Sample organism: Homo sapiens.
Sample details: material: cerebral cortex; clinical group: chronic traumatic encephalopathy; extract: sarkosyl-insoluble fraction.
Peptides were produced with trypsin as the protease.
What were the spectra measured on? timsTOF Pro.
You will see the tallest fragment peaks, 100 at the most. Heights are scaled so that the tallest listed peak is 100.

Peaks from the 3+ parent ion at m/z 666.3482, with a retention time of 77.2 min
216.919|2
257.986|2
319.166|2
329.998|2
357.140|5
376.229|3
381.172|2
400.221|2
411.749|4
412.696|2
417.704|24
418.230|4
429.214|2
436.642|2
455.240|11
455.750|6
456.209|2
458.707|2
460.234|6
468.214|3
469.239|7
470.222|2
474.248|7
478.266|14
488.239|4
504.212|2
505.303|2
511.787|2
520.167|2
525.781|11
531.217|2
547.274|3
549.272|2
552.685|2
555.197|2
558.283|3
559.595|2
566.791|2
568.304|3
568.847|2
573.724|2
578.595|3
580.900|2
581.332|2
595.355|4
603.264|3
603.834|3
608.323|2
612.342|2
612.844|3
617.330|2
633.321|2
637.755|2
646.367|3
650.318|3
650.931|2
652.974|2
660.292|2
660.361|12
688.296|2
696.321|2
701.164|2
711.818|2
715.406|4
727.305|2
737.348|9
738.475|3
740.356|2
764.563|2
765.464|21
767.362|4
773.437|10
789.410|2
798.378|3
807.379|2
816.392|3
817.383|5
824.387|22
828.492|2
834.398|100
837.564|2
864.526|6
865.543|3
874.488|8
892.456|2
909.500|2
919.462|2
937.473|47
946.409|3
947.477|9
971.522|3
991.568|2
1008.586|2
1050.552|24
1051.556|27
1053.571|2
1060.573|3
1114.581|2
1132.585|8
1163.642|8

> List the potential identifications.
1) GSVHSLDAGLLLPSGDPFSK [99%]

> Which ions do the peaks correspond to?
357.140 -> internal PSGD, 412.696 -> b9^2+, 417.704 -> y8^2+, 460.234 -> b10-H2O^2+, 468.214 -> b5, 469.239 -> b10^2+, 474.248 -> y9^2+, 478.266 -> y4, 525.781 -> b11^2+, 650.318 -> y6, 696.321 -> b7, 737.348 -> y7, 767.362 -> b8, 816.392 -> y8-H2O, 817.383 -> y8-NH3, 824.387 -> b9, 834.398 -> y8, 919.462 -> b10-H2O, 937.473 -> b10, 947.477 -> y9, 1050.552 -> b11, 1051.556 -> b11 13C, 1060.573 -> y10, 1163.642 -> b12

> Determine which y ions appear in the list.
y4, y6, y7, y8, y9 and y10.

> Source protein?
Rab GTPase-binding effector protein 1 (RABEP1, Q15276), residues 373 to 392.

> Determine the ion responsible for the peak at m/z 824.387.
The peak at m/z 824.387 belongs to b9, i.e. the first 9 residues (GSVHSLDAG), charge 1+.